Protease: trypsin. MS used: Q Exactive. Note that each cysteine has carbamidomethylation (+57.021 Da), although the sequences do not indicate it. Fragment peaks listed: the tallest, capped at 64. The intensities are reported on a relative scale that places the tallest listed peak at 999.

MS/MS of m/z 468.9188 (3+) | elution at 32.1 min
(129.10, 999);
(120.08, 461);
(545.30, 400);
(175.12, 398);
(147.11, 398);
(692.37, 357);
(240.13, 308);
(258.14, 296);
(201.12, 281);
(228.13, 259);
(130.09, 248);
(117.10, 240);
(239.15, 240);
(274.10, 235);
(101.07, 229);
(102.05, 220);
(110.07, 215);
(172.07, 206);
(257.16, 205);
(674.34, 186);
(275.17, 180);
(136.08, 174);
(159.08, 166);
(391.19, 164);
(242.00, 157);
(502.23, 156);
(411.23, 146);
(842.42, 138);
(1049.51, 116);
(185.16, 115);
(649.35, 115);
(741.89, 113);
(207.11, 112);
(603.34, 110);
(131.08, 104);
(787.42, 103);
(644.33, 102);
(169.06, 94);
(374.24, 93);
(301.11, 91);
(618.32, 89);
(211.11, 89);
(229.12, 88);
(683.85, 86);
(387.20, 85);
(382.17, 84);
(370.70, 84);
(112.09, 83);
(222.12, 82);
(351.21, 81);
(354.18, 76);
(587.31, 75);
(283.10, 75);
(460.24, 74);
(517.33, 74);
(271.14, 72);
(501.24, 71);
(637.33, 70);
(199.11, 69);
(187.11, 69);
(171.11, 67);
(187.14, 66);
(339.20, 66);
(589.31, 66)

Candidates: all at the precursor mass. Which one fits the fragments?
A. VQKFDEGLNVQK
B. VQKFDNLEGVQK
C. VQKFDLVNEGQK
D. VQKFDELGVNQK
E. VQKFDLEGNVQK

Candidate E: VQKFDLEGNVQK. Matching the b and y ions to the spectrum gives 8 for A, 8 for B, 8 for C, 8 for D and 10 for E.

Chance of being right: 0.99
Identified fragments:
ion	m/z
y1	147.11
y2	275.17
y3	374.24
y5	545.30
y6	674.34
y7	787.42
y9	1049.51
y10^2	589.31
b2	228.13
b5	618.32
y1-18	129.10
y1-17	130.09
y2-18	257.16
y2-17	258.14
y11-18^2	644.33
b2-17	211.11
b3-17	339.20
int(GNV)	271.14
int(EGN-18)	283.10
int(EGN)	301.11
int(KFD)	391.19
immonium Q	101.07
immonium E	102.05
immonium F	120.08